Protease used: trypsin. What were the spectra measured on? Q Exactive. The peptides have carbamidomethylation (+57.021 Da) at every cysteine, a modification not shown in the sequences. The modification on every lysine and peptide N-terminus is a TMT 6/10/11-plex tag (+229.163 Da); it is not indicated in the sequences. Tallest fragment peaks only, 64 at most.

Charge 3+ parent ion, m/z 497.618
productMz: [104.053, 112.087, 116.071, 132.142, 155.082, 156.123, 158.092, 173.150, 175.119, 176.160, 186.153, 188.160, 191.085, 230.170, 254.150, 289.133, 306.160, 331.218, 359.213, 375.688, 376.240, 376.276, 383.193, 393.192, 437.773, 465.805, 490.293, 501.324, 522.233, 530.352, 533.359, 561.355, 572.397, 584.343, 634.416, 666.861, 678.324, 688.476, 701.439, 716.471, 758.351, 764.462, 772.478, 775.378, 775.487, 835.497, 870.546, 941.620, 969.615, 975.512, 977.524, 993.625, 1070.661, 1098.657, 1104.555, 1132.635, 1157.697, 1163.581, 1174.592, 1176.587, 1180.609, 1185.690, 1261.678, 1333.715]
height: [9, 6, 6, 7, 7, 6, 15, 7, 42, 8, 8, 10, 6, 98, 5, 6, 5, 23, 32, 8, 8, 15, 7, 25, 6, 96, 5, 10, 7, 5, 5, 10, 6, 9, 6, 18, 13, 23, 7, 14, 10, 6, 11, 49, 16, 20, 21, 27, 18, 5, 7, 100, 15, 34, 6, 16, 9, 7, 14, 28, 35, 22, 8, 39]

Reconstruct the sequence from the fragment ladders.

Precursor m/z 497.618 at 3+ works out to 1489.832 Da neutral mass.

y series, C-terminal residue first, counted from water plus a proton (19.018):
y1 175.119: +156.101 = R
y2 306.160: +131.041 = M
y3 393.192: +87.032 = S
y4 522.233: +129.041 = E
y(n) 678.324: +156.091 = possibly R, or G + V
y(n) 775.378: +97.054 = P
y(n) 1132.635: +357.257 = K(+229.16)
From the final y ion to the whole peptide (MH+): 358.20 = E with the terminal +229.16

With a proton (1.007) as the starting point, the b ladder from the N-terminus reads:
b1 359.213: +358.206 = E with the terminal +229.16
b2 716.471: +357.258 = K(+229.16)
b4 870.546: +154.075 = possibly G + P
b5 969.615: +99.069 = V
b6 1098.657: +129.042 = E
b7 1185.690: +87.033 = S
The last b ion falls 287.14 short of MH+ minus water, which corresponds to possibly M + R, or T + W

Joining the ladders at b 870.546 and y 678.324: 57.02 = G

Match = EKPGVESMR, mass (calc.) = 1489.833 Da.

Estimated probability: 99%
Peak annotations: 104.053 immonium M | 112.087 immonium R-NH3 | 158.092 y1-NH3 | 175.119 y1 | 230.170 tag ion | 254.150 int(PGV) | 289.133 y2-NH3 | 306.160 y2 | 331.218 a1 | 359.213 b1 | 383.193 int(PGVE) | 393.192 y3 | 522.233 y4 | 584.343 b7-H2O++ | 678.324 y6 | 688.476 a2 | 716.471 b2 | 758.351 y7-NH3 | 775.378 y7 | 870.546 b4 | 941.620 a5 | 969.615 b5 | 1070.661 a6 | 1098.657 b6 | 1132.635 y8 | 1157.697 a7 | 1185.690 b7